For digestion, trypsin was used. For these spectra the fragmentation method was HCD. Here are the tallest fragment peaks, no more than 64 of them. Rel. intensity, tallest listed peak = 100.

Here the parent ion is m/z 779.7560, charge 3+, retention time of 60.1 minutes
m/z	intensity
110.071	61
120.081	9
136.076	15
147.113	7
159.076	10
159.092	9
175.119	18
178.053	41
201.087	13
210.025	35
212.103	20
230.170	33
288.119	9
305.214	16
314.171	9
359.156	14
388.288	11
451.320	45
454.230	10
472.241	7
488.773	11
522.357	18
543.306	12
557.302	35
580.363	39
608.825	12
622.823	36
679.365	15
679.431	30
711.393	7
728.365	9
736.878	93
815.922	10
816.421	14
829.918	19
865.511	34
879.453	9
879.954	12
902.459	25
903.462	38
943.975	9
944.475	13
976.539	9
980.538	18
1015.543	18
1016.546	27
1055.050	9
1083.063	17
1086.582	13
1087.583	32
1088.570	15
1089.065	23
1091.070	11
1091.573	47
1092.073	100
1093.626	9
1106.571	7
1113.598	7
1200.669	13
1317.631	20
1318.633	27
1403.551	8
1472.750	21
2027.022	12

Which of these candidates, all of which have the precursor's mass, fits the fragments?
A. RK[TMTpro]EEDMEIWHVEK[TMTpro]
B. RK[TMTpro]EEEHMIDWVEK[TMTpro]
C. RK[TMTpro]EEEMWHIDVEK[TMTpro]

B (RK[TMTpro]EEEHMIDWVEK[TMTpro]).

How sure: very high, 99%
Explained peaks:
110.071: immonium H
159.092: immonium W
305.214: cleaved tag
451.320: y_1
488.773: b_5^2
557.302: b_6^2
580.363: y_2
622.823: b_7^2
679.365: b_8^2
679.431: y_3
728.365: b_9-NH3^2
736.878: b_9^2
829.918: b_10^2
865.511: y_4
879.453: b_11^2
879.954: b_11^2 13C
943.975: b_12^2
944.475: b_12^2 13C
976.539: b_5
980.538: y_5
1091.070: y_12^2
1093.626: y_6
1113.598: b_6
1472.750: b_9